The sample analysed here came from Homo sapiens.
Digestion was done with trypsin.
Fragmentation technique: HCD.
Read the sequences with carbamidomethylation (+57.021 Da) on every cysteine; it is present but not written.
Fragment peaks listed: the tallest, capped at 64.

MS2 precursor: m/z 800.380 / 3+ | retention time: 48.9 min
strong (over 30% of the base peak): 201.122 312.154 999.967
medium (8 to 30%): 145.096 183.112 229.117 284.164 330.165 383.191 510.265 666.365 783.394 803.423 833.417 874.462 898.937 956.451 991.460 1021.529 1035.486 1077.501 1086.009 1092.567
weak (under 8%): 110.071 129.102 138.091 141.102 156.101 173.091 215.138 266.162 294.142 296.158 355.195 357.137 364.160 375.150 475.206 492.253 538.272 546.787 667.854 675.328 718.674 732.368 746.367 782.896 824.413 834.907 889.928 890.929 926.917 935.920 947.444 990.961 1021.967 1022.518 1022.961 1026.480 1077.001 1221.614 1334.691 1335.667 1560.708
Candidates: {"N[Deamidated]LTASDMTTELEAFAHRPEHK": "99%"}
Mods: deamidation on N1; Formula: C102H159N29O36S; Monoisotopic mass: 2398.1223 Da; Matched intensity: 85%; Source protein: Caspase-1 (CASP1, P29466)
Matched peaks:
immonium H 110.07
y(1)-H2O 129.10
int(TA-CO) 145.10
int(TA) 173.09
a(2) 201.12
int(LT) 215.14
b(2) 229.12
y(2)-H2O 266.16
b(3)-H2O 312.15
b(3) 330.17
int(PEH) 364.16
int(TASD) 375.15
b(4)-H2O 383.19
y(4)-H2O 492.25
y(4) 510.27
y(9)-NH3++ 538.27
y(9)++ 546.79
y(5) 666.37
y(11)++ 667.85
y(12)++ 732.37
y(13)++ 782.90
y(13)++ isotope 783.39
y(6) 803.42
y(14)-H2O++ 824.41
y(14)++ 833.42
y(7) 874.46
y(15)-H2O++ 889.93
y(15)++ 898.94
y(16)-H2O++ 947.44
y(16)++ 956.45
y(17)-H2O++ 990.96
y(17)-NH3++ 991.46
y(17)++ 999.97
y(8) 1021.53
y(18)-H2O++ 1026.48
y(18)++ 1035.49
y(19)-H2O++ 1077.00
y(19)-NH3++ 1077.50
y(19)++ 1086.01
y(9) 1092.57
y(10) 1221.61
y(11) 1334.69